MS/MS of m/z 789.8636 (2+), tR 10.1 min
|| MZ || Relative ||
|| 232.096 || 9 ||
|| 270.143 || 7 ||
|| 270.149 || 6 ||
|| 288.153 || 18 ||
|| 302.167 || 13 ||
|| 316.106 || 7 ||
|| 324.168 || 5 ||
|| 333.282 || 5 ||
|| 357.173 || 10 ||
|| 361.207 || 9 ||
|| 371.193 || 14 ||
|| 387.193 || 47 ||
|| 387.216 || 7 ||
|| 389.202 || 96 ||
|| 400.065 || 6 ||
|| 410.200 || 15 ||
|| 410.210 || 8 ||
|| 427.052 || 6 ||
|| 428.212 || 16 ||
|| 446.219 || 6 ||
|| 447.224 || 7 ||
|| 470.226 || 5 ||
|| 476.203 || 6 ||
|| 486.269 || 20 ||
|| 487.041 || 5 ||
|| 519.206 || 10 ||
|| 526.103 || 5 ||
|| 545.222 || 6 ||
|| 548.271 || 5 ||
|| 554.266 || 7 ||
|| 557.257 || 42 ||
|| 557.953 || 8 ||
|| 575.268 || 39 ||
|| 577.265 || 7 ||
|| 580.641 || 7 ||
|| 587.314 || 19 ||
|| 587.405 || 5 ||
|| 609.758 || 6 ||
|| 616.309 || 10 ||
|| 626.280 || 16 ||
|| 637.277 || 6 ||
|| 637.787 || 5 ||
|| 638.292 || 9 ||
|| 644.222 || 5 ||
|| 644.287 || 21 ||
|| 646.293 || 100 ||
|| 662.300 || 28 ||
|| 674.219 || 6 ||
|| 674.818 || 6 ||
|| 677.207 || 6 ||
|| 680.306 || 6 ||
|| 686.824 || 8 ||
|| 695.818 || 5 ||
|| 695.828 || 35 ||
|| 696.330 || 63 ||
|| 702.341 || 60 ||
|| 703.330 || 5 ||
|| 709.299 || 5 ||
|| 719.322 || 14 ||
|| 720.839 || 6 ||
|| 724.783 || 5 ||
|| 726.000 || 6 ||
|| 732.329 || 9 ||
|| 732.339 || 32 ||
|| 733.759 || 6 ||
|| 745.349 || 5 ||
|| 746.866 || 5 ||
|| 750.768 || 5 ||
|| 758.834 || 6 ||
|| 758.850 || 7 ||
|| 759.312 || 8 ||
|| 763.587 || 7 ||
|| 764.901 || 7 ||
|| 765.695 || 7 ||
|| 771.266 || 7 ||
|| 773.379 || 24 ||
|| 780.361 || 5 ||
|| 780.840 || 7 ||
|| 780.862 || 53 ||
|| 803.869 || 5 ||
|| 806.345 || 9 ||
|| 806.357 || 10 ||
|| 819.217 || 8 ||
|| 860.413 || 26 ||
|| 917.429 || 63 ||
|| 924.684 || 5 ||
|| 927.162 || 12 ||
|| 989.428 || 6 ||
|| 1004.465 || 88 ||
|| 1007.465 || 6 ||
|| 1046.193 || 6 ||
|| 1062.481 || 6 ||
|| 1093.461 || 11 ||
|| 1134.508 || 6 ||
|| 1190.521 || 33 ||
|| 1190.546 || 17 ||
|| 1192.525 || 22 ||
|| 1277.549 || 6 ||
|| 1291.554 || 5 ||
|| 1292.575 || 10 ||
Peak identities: 387.193 (y3), 486.269 (y4), 587.314 (y5), 702.341 (y6), 773.379 (y7), 860.413 (y8), 917.429 (y9), 1004.465 (y10), 1190.521 (y12), 1291.554 (y13), 646.293 (y13²⁺), 695.828 (y14²⁺), 288.153 (b3), 389.202 (b4), 446.219 (b5), 575.268 (b6), 662.300 (b7), 719.322 (b8), 806.357 (b9), 1093.461 (b12), 1192.525 (b13), 674.818 (b14²⁺), 732.329 (b15²⁺), 637.277 (y13-H2O²⁺), 637.787 (y13-NH3²⁺), 686.824 (y14-H2O²⁺), 270.143 (b3-H2O), 371.193 (b4-H2O), 428.212 (b5-H2O), 557.257 (b6-H2O), 644.287 (b7-H2O), 361.207 (a4), 780.862 (parent-H2O²⁺)
Assignment: STVTGESGSADTVRDP [99%]
PTMs: none
Molecular formula: C62H103N19O29
Monoisotopic mass: 1577.7169 Da
Precursor mass error: -2.7 ppm
Cleavages seen: 14 of 15
Protein: Catalase (Cat, P24270)
Location: 114-129
Taxon: Mus musculus
Measured neutral mass: 1577.713 Da
Residues whose order the peaks leave open: S1-T2

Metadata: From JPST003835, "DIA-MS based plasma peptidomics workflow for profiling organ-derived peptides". The biological source of the sample is Mus musculus. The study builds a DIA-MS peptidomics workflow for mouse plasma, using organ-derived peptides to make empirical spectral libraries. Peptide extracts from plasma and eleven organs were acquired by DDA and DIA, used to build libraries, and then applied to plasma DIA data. Sample conditions: material: kidney; extract: endogenous peptide extract. Digestion protocol: none (no protease). Instrument: timsTOF HT.